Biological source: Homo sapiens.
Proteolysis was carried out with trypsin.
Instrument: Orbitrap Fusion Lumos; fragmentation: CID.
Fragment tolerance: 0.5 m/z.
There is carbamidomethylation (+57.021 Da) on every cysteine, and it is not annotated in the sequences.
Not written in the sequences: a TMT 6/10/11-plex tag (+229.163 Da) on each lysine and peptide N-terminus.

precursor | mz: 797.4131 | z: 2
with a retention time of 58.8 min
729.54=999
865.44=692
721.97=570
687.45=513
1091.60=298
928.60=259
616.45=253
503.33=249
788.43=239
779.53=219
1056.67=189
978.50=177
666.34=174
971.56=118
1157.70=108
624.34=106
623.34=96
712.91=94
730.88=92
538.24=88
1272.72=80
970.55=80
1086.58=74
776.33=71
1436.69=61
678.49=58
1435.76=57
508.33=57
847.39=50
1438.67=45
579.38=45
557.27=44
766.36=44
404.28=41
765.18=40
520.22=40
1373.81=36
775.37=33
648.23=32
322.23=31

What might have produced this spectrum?
SSVLIAQQTDTSD (99%)

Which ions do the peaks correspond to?
y3 = 322.23 | b2 = 404.28 | b3 = 503.33 | y5-H2O = 520.22 | y5 = 538.24 | b4 = 616.45 | y6-H2O = 648.23 | y6 = 666.34 | b5 = 729.54 | y7-H2O = 776.33 | precursor-H2O(2+) = 788.43 | y8-H2O = 847.39 | y8 = 865.44 | b7 = 928.60 | y9 = 978.50 | b8 = 1056.67 | y10 = 1091.60 | b9 = 1157.70 | b10 = 1272.72 | b11 = 1373.81

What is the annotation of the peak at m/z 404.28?
That's b2 at m/z 404.28, in other words the first 2 residues (SS), charge 1+.